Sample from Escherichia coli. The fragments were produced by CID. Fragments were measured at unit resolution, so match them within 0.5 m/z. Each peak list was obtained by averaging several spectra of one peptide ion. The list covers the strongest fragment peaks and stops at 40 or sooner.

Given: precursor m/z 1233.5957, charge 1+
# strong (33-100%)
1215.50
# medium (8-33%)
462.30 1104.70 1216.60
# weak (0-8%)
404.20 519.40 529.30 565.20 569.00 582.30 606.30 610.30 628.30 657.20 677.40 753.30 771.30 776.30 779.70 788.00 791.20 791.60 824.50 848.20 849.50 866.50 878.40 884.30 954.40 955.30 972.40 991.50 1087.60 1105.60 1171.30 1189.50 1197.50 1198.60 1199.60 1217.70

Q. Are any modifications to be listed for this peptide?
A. Nope.

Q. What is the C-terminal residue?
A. Lysine, i.e. K.

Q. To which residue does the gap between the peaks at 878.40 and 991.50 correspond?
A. The difference is 113.10, which corresponds to leucine or isoleucine (L/I), residue mass 113.08.

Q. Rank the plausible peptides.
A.
1. ELISNASDAADK (99%)

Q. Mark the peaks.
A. 606.30 -> y6, 610.30 -> b6-H2O, 677.40 -> y7, 878.40 -> y9, 991.50 -> y10, 1104.70 -> y11, 1105.60 -> y11 13C, 1215.50 -> precursor-H2O

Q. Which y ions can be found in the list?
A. y6, y7, y9, y10 and y11.

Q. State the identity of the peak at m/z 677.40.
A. The peak at m/z 677.40 is assigned to y7, which represents the last 7 residues (ASDAADK), charge 1+.

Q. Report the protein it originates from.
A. Chaperone protein HtpG (htpG, P0A6Z3), residues 34 to 45.